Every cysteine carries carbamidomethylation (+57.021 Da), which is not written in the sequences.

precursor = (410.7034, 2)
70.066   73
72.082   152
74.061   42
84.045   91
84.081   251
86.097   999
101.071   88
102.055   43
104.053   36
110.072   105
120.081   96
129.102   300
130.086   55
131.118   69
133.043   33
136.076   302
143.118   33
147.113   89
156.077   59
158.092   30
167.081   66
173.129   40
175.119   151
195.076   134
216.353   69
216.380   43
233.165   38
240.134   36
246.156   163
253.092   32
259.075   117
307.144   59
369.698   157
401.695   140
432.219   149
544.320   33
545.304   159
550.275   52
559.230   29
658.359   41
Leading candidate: QM(+15.99)LGEAR
Chance of being right: 0.99
Formula: C32H57N11O12S | Explained intensity: 47% | Bonds covered: 4 of 6 | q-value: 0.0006 | Protein: fructose-bisphosphate aldolase (QR46_0069, A0A132P0R7) | Protein positions: 22-28 | Observed mass: 819.392 Da
Fragment annotation:
  84.05 E-H2O immonium
  86.10 L/I immonium
  101.07 a1
  102.06 E immonium
  104.05 M immonium
  158.09 y1-NH3
  175.12 y1
  246.16 y2
  259.08 b2-NH3
  401.70 parent-H2O++
  432.22 y4
  545.30 y5

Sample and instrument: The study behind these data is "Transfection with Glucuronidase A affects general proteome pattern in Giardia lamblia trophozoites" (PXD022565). The sample was taken from Giardia duodenalis assemblage B. Conditions of this sample: strain: WBC6; material: trophozoites; genotype: wild type (untransfected); medium: modified TYI-S-33. The peptides result from digestion with trypsin. Instrument: Q Exactive HF; fragmentation: HCD.